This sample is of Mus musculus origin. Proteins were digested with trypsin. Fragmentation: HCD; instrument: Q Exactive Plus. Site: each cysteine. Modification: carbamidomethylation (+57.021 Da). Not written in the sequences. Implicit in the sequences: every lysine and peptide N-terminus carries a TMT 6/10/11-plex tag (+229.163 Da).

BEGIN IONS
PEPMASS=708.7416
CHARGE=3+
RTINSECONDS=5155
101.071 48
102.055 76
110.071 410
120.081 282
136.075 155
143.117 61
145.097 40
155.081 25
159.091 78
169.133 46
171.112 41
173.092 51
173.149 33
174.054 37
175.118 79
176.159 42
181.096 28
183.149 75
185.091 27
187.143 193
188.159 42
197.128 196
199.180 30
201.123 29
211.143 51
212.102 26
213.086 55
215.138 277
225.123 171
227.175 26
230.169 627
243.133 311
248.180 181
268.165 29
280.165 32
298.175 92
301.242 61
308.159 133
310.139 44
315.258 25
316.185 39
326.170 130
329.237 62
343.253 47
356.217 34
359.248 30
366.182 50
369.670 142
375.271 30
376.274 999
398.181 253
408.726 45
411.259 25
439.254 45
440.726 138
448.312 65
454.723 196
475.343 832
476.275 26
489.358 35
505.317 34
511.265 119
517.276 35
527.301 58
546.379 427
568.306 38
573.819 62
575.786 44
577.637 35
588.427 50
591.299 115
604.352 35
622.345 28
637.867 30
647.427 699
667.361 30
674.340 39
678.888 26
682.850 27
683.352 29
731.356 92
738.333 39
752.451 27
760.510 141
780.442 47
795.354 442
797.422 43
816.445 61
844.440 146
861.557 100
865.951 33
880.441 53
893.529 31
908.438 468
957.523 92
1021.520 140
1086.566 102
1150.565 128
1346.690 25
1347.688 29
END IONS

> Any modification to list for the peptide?
Yes, modified as follows: oxidation on M2 and oxidation on M4.

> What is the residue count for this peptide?
Its length is 15 residues.

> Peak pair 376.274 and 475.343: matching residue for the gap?
The residue mass of valine (V) is 99.068, which matches the gap of 99.069.

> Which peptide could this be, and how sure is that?
VM[Oxidation]DM[Oxidation]GLLELTITAVK
Confidence in the match: 90%

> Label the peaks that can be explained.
[(102.055, "E immonium"), (143.117, "GL-CO internal"), (145.097, "TA-CO internal"), (155.081, "TA-H2O internal"), (171.112, "GL internal"), (173.092, "TA internal"), (187.143, "LT-CO internal"), (197.128, "LT-H2O internal"), (199.180, "LL-CO internal"), (215.138, "LT internal"), (225.123, "LE-H2O internal"), (227.175, "LL internal"), (230.169, "whole tag"), (243.133, "LE internal"), (298.175, "TIT-H2O internal"), (301.242, "a_1"), (316.185, "TIT internal"), (329.237, "b_1"), (356.217, "LLE internal"), (359.248, "y_1-NH3"), (376.274, "y_1"), (475.343, "y_2"), (476.275, "b_2"), (527.301, "b_3-CH4SO"), (546.379, "y_3"), (591.299, "b_3"), (647.427, "y_4"), (674.340, "b_4-CH4SO"), (731.356, "b_5-CH4SO"), (738.333, "b_4"), (760.510, "y_5"), (795.354, "b_5"), (844.440, "b_6-CH4SO"), (861.557, "y_6"), (880.441, "a_6"), (908.438, "b_6"), (957.523, "b_7-CH4SO"), (1021.520, "b_7"), (1086.566, "b_8-CH4SO"), (1150.565, "b_8"), (1346.690, "b_10-H2O"), (1347.688, "b_10-H2O 13C")]